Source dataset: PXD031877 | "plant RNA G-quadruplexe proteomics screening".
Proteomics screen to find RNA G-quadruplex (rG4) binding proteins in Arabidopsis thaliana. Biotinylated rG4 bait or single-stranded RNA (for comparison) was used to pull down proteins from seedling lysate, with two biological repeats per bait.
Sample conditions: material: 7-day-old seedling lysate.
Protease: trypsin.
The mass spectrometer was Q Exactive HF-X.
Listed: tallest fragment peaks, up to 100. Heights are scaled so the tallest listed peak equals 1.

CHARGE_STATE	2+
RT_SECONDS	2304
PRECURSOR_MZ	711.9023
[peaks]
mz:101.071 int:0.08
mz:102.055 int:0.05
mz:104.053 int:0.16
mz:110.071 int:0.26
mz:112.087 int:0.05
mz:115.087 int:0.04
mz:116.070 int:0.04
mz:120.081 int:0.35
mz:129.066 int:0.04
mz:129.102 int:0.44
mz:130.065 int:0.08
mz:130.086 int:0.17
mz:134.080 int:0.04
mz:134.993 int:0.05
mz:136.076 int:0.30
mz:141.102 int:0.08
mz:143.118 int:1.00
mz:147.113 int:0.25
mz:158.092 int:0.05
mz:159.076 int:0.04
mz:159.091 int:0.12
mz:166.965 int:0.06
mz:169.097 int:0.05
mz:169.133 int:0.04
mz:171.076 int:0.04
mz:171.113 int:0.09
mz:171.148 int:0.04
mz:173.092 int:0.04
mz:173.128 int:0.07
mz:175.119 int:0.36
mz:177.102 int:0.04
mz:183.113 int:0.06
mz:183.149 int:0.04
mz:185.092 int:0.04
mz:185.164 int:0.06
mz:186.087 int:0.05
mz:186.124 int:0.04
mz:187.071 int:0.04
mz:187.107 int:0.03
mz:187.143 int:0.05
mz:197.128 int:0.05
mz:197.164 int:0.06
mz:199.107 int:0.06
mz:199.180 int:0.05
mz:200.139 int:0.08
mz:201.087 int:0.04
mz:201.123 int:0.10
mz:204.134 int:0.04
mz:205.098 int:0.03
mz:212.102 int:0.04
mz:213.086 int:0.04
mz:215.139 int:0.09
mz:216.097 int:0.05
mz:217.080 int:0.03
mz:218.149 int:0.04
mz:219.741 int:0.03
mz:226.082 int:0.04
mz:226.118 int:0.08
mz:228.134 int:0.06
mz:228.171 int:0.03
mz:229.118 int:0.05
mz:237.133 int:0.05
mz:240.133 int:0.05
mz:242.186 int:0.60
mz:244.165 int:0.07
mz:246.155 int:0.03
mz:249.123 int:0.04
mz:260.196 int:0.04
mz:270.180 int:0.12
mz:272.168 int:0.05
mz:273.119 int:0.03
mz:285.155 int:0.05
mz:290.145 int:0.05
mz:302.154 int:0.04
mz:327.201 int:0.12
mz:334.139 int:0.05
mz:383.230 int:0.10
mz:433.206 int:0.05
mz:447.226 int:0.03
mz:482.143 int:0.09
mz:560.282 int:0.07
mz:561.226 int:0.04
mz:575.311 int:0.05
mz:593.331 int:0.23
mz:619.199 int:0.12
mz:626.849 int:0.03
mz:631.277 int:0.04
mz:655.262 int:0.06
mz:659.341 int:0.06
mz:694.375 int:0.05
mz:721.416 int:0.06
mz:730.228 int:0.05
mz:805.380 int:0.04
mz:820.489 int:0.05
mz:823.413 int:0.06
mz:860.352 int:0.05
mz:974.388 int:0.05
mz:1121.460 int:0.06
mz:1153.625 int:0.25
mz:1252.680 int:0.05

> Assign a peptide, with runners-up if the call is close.
[+57.0215]-IVGFEVKPYSVK - 85%

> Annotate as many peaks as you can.
102.055 -> Imm-E, 120.081 -> Imm-F, 129.102 -> y1-H2O, 130.086 -> y1-NH3, 136.076 -> Imm-Y, 143.118 -> a1, 147.113 -> y1, 169.097 -> int(SV-H2O), 171.113 -> b1, 177.102 -> int(GF-CO), 187.107 -> int(SV), 201.123 -> int(EV-CO), 205.098 -> int(GF), 228.171 -> y2-H2O, 229.118 -> int(EV), 242.186 -> a2, 270.180 -> b2, 327.201 -> b3, 334.139 -> int(GFE), 433.206 -> int(VGFE), 447.226 -> int(PYSV), 575.311 -> y5-H2O, 593.331 -> y5, 626.849 -> y11++, 721.416 -> y6, 820.489 -> y7, 1153.625 -> y10, 1252.680 -> y11